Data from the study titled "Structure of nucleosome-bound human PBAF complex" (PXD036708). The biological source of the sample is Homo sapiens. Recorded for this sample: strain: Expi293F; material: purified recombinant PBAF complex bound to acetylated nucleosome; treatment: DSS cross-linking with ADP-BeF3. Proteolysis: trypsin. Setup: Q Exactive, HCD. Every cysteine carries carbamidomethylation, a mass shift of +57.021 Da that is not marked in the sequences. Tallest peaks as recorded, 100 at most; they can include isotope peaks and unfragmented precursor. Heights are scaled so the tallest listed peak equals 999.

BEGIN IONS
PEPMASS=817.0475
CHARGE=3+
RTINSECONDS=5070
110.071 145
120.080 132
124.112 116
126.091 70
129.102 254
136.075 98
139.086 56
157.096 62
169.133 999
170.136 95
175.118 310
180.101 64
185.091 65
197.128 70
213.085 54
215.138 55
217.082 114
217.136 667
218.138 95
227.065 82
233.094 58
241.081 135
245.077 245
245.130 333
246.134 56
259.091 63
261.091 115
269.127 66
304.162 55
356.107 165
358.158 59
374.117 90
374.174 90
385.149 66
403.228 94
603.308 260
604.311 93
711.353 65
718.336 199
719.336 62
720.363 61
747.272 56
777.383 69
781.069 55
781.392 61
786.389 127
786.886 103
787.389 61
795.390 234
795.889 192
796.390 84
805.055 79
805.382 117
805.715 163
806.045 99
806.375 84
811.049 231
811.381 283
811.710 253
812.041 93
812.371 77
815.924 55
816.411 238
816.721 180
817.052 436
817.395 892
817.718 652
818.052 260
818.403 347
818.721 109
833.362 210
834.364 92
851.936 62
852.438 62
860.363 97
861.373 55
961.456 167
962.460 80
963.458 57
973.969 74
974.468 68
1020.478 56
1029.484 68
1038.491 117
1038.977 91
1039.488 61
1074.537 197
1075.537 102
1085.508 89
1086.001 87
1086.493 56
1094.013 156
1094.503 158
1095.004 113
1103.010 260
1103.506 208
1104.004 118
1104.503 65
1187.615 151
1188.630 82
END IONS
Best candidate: LMEEDELPSW(+31.99)IIKDDAEVER
Certainty: fairly high
Other possibilities: -
Chemical formula: C105H165N25O40S; Theoretical neutral mass: 2448.1366 Da; Mass error: -6.5 ppm; Backbone bonds with an ion: 14 of 19; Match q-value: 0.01; Observed mass: 2448.121 Da; Residues the ladder does not order: L1-M2, D5-E6, P8-W10, A16-E17
Labelled peaks: int. PS-CO 157.096 | y1 175.118 | int. PS 185.091 | int. ED-CO 217.082 | a2 217.136 | a2 isotope 218.138 | int. ED-H2O 227.065 | int. ME-CO 233.094 | int. EE-H2O 241.081 | int. ED 245.077 | b2 245.130 | b2 isotope 246.134 | int. EE 259.091 | int. ME 261.091 | y2 304.162 | int. EED-H2O 356.107 | int. DEL 358.158 | int. EED 374.117 | b3 374.174 | y3 403.228 | y5 603.308 | y5 isotope 604.311 | y6 718.336 | y6 isotope 719.336 | b6 747.272 | y13-H2O++ 786.389 | y13-H2O++ isotope 786.886 | y13-H2O++ 2nd isotope 787.389 | y13++ 795.390 | y13++ isotope 795.889 | y13++ 2nd isotope 796.390 | p-H2O+++ 811.049 | p-H2O+++ isotope 811.381 | p-H2O+++ 2nd isotope 811.710 | p-H2O+++ 3rd isotope 812.041 | p+++ 817.052 | y7 833.362 | y7 isotope 834.364 | y14++ 851.936 | y14++ isotope 852.438 | b7 860.363 | b7 isotope 861.373 | y8 961.456 | y8 isotope 962.460 | y8 2nd isotope 963.458 | y16++ 973.969 | y16++ isotope 974.468 | y17-H2O++ 1029.484 | y17++ 1038.491 | y9 1074.537 | y9 isotope 1075.537 | y18-H2O++ 1094.013 | y18++ 1103.010 | y18++ isotope 1103.506 | y18++ 2nd isotope 1104.004 | y18++ 3rd isotope 1104.503 | y10 1187.615